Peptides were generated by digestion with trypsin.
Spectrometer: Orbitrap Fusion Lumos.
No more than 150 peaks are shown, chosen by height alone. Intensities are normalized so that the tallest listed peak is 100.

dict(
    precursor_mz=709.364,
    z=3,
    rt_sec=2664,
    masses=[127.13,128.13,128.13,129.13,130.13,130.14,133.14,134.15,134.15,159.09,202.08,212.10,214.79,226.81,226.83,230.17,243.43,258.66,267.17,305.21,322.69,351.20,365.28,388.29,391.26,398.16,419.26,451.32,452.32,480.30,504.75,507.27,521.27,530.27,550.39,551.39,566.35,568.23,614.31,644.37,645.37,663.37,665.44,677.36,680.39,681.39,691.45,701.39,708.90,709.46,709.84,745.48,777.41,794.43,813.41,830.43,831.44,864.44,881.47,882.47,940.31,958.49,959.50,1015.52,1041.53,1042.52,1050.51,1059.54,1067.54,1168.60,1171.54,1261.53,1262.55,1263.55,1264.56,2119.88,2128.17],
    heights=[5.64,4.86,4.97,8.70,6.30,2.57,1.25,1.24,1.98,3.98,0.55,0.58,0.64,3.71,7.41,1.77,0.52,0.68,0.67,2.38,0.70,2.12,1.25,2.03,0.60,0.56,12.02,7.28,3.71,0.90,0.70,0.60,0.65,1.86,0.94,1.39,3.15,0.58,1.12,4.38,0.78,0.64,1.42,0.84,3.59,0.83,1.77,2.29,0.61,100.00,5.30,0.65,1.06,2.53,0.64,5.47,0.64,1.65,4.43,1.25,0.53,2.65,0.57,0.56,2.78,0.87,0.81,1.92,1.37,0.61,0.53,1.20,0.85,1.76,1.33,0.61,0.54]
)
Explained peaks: 451.32 = y1 +K(tmtpro), 566.35 = y2 +D, 680.39 = y3 +N, 794.43 = y4 +N, 881.47 = y5 +S, 1067.54 = y6 +W, 1168.60 = y7 +T, 419.26 = b1 +(tmtpro)-N, 644.37 = b3 +PQ, 701.39 = b4 +G, 830.43 = b5 +E, 958.49 = b6 +Q, 1059.54 = b7 +T, 663.37 = y3-NH3, 777.41 = y4-NH3, 864.44 = y5-NH3, 1050.51 = y6-NH3, 813.41 = b5-NH3, 1041.53 = b7-H2O, 391.26 = a1, 202.08 = SN internal, 159.09 = immonium W, 305.21 = cleaved tag, 127.13 = reporter, 128.13 = reporter, 128.13 = reporter, 129.13 = reporter, 130.13 = reporter, 130.14 = reporter, 133.14 = reporter, 134.15 = reporter, 134.15 = reporter, 452.32 = y1 iso1, 645.37 = b3 iso1, 681.39 = y3 iso1, 831.44 = b5 iso1, 882.47 = y5 iso1, 959.50 = b6 iso1, 1042.52 = b7-H2O iso1
Sequence: (tmtpro)-NPQGEQTWSNNDK(tmtpro)
Certainty: almost certain, 99%
Formula: C78[13C]14H142N22[15N]4O31
Theoretical neutral mass: 2125.0685 Da
Bond coverage: 11 of 12
Stretches of unproven order: P2-Q3